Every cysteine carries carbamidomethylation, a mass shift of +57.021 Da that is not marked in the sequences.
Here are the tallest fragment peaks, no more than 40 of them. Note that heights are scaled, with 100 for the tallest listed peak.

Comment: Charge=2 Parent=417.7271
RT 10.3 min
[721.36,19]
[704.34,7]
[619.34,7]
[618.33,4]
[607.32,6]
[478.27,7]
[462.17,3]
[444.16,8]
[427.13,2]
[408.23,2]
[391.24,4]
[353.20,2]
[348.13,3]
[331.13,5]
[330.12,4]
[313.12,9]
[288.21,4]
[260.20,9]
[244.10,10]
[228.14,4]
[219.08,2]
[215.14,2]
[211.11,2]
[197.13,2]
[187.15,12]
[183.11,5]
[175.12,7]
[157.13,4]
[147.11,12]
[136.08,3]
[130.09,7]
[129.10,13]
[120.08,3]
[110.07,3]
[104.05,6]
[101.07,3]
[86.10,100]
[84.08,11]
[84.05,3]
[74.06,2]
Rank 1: INESMIK (confidence 99%)
PTMs: none | Explained intensity: 77% | From protein: Trehalose synthase complex regulatory subunit TSL1 (TSL1, P38427) | Residues: 924-930 | Neutral mass: 833.440 Da
Peak assignments: 84.05 -> Imm-E-H2O | 84.08 -> Imm-K-NH3 | 86.10 -> Imm-L/I | 104.05 -> Imm-M | 129.10 -> y1-H2O+ | 130.09 -> y1-NH3+ | 147.11 -> y1+ | 211.11 -> b2-NH3+ | 219.08 -> SM internal | 228.14 -> b2+ | 244.10 -> NE internal | 260.20 -> y2+ | 313.12 -> NES-H2O internal | 330.12 -> ESM-H2O internal | 331.13 -> NES internal | 348.13 -> ESM internal | 391.24 -> y3+ | 462.17 -> NESM internal | 478.27 -> y4+ | 607.32 -> y5+ | 704.34 -> y6-NH3+ | 721.36 -> y6+

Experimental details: Sample source (organism): Saccharomyces cerevisiae. Cleavage enzyme: trypsin. Method used for fragmentation: HCD.